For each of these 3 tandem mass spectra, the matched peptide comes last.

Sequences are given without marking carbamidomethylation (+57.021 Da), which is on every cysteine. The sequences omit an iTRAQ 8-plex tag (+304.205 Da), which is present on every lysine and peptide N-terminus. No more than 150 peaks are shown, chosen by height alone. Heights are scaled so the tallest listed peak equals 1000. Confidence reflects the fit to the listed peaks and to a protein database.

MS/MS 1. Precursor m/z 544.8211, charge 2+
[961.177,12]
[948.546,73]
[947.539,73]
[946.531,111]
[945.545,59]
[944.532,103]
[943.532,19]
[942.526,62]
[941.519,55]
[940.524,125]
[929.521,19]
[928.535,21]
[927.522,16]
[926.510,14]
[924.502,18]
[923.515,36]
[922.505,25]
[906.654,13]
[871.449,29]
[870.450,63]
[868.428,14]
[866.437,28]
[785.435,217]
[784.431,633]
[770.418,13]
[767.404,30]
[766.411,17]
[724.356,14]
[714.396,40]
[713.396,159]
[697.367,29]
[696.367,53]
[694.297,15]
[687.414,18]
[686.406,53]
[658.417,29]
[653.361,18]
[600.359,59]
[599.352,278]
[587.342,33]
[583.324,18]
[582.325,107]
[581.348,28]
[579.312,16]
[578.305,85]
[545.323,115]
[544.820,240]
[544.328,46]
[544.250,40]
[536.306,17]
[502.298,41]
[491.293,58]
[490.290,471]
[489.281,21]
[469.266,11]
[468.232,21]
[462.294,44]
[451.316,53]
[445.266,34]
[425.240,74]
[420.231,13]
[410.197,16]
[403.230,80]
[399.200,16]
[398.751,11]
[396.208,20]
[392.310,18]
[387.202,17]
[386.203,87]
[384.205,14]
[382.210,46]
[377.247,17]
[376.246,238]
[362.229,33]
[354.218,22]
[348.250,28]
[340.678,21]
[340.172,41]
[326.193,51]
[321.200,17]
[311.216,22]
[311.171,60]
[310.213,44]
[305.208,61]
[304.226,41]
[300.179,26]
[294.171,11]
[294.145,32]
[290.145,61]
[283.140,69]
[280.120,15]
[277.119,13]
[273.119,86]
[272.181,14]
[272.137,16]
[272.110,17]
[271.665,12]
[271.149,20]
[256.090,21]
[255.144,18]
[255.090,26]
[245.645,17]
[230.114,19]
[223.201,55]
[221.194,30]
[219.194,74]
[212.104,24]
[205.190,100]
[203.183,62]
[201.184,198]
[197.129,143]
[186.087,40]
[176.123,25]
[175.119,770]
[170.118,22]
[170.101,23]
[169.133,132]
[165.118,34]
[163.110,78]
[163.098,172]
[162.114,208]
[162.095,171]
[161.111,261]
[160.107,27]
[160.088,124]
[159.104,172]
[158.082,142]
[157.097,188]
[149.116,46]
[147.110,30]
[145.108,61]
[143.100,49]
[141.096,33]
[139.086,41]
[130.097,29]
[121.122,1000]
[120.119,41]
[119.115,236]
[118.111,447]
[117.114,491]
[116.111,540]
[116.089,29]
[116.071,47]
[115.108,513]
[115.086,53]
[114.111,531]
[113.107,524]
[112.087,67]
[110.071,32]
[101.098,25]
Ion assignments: 175.119 = y(1) +R, 290.145 = y(2) +D, 403.230 = y(3) +L, 502.298 = y(4) +V, 599.352 = y(5) +P, 300.179 = y(5)++, 713.396 = y(6) +N, 376.246 = b(1) +A, 490.290 = b(2) +N, 587.342 = b(3) +P, 686.406 = b(4) +V, 272.137 = y(2)-H2O, 273.119 = y(2)-NH3, 386.203 = y(3)-NH3, 581.348 = y(5)-H2O, 582.325 = y(5)-NH3, 696.367 = y(6)-NH3, 348.250 = a(1), 462.294 = a(2), 658.417 = a(4), 536.306 = p-NH3++, 544.820 = p++, 310.213 = int(PVL), 311.171 = int(NPV), 425.240 = int(PVLD), 112.087 = imm(R-NH3), 113.107 = tag reporter, 114.111 = tag reporter, 115.108 = tag reporter, 116.111 = tag reporter, 117.114 = tag reporter, 118.111 = tag reporter, 119.115 = tag reporter, 120.119 = tag reporter, 121.122 = tag reporter, 176.123 = y(1) isotope, 311.216 = int(PVL) isotope, 377.247 = b(1) isotope, 491.293 = b(2) isotope, 545.323 = p++ isotope, 583.324 = y(5)-NH3 isotope, 600.359 = y(5) isotope, 687.414 = b(4) isotope, 697.367 = y(6)-NH3 isotope, 714.396 = y(6) isotope
Rank 1: ANPVLDR - 0.99

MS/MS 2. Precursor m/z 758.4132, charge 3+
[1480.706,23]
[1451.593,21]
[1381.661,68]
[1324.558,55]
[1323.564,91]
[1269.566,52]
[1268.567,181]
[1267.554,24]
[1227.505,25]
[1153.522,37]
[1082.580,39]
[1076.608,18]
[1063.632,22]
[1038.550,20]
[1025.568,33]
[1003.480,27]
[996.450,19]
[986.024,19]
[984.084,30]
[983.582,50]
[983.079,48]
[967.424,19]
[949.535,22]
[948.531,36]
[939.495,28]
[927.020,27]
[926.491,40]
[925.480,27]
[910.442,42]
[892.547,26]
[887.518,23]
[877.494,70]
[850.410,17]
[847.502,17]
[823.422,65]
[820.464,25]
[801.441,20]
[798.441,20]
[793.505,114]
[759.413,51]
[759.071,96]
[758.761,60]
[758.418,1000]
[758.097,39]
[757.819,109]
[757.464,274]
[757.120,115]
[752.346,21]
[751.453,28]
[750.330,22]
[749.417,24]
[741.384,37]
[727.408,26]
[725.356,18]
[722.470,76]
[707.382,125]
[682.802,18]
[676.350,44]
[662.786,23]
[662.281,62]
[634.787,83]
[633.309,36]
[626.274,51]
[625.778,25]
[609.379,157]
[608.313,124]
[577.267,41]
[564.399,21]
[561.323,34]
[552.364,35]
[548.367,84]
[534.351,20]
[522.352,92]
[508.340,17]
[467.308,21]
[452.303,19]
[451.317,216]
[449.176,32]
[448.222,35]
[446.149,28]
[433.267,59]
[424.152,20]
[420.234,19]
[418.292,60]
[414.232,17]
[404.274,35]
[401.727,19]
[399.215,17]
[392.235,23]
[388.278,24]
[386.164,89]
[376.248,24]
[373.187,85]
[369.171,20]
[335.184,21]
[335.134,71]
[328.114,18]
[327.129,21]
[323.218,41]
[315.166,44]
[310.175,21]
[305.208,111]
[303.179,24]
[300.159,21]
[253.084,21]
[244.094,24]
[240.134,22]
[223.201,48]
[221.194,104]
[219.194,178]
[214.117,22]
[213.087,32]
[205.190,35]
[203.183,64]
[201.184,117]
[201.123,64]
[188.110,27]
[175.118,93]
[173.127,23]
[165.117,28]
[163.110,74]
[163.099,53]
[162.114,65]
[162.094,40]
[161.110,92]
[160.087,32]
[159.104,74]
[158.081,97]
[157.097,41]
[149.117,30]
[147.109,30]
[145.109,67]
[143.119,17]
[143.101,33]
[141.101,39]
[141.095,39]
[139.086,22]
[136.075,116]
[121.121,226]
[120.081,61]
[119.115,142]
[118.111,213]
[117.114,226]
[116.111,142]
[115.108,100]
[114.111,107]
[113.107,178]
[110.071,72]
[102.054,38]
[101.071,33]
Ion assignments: 451.317 = y(1) +K, 522.352 = y(2) +A, 609.379 = y(3) +S, 722.470 = y(4) +I, 793.505 = y(5) +A, 433.267 = b(1) +Q, 561.323 = b(2) +Q, 676.350 = b(3) +D, 823.422 = b(4) +F, 910.442 = b(5) +S, 1153.522 = b(7) +NE, 1268.567 = b(8) +D, 1381.661 = b(9) +L, 1480.706 = b(10) +V, 446.149 = int(SNED), 101.071 = imm(Q), 102.054 = imm(E), 305.208 = tag ion, 113.107 = tag reporter, 114.111 = tag reporter, 115.108 = tag reporter, 116.111 = tag reporter, 117.114 = tag reporter, 118.111 = tag reporter, 119.115 = tag reporter, 121.121 = tag reporter, 1269.566 = b(8) isotope
Rank 1: QQDFSNEDLVAISAK - 0.99

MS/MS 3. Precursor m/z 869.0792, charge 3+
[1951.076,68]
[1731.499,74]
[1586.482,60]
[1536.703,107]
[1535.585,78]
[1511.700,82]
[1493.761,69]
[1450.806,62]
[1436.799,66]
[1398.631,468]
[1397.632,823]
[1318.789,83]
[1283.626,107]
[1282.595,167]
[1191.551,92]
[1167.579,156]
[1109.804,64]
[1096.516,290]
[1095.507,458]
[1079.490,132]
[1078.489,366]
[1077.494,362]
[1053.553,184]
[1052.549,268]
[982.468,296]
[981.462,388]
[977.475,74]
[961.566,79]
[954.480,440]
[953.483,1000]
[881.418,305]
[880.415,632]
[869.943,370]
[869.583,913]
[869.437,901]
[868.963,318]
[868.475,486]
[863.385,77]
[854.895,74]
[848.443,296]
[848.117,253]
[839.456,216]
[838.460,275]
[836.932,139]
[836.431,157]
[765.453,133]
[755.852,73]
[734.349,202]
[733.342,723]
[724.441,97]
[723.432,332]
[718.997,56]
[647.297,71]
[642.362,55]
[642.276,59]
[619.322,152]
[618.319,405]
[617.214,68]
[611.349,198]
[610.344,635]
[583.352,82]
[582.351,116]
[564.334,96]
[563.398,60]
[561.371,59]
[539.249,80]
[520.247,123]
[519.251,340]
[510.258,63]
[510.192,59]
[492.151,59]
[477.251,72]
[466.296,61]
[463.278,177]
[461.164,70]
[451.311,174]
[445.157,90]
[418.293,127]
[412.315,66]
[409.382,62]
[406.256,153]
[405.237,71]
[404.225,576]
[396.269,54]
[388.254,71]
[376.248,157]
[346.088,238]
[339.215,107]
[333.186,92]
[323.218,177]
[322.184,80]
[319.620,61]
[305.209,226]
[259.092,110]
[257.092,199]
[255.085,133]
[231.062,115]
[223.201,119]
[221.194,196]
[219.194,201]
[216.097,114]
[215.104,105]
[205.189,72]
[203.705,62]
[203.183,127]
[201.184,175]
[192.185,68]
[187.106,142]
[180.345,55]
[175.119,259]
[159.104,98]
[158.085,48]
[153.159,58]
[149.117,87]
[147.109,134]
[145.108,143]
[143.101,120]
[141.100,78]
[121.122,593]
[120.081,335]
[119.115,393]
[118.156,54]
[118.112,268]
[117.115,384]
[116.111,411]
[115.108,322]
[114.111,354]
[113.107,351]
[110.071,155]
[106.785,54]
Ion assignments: 175.119 = y(1) +R, 333.186 = y(3) +SA, 404.225 = y(4) +A, 519.251 = y(5) +D, 618.319 = y(6) +V, 733.342 = y(7) +D, 880.415 = y(8) +F, 981.462 = y(9) +T, 1095.507 = y(10) +N, 406.256 = b(1) +T, 463.278 = b(2) +G, 610.344 = b(3) +F, 723.432 = b(4) +L, 838.460 = b(5) +D, 953.483 = b(6) +D, 1052.549 = b(7) +V, 1167.579 = b(8) +D, 1282.595 = b(9) +D, 1397.632 = b(10) +D, 863.385 = y(8)-NH3, 1077.494 = y(10)-H2O, 1078.489 = y(10)-NH3, 539.249 = y(10)-H2O++, 1191.551 = y(11)-NH3, 582.351 = a(3), 187.106 = int(DV-CO), 215.104 = int(DV), 216.097 = int(NT), 231.062 = int(DD), 346.088 = int(DDD), 445.157 = int(DDVD), 305.209 = tag ion, 113.107 = tag reporter, 114.111 = tag reporter, 115.108 = tag reporter, 116.111 = tag reporter, 117.115 = tag reporter, 118.112 = tag reporter, 119.115 = tag reporter, 121.122 = tag reporter, 583.352 = a(3) isotope, 611.349 = b(3) isotope, 619.322 = y(6) isotope, 724.441 = b(4) isotope, 734.349 = y(7) isotope, 839.456 = b(5) isotope, 881.418 = y(8) isotope, 954.480 = b(6) isotope, 982.468 = y(9) isotope, 1053.553 = b(7) isotope, 1079.490 = y(10)-NH3 isotope, 1096.516 = y(10) isotope, 1398.631 = b(10) isotope
Rank 1: TGFLDDVDDDLNTFDVDASAR - 0.99

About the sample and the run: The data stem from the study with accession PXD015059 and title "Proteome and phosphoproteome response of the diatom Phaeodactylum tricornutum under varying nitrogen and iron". Material from Phaeodactylum tricornutum was analysed. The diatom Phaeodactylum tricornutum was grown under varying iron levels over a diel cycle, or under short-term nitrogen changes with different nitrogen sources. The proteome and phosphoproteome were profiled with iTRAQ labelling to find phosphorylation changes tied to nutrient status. Digested with trypsin. Instrument used: LTQ Orbitrap Velos.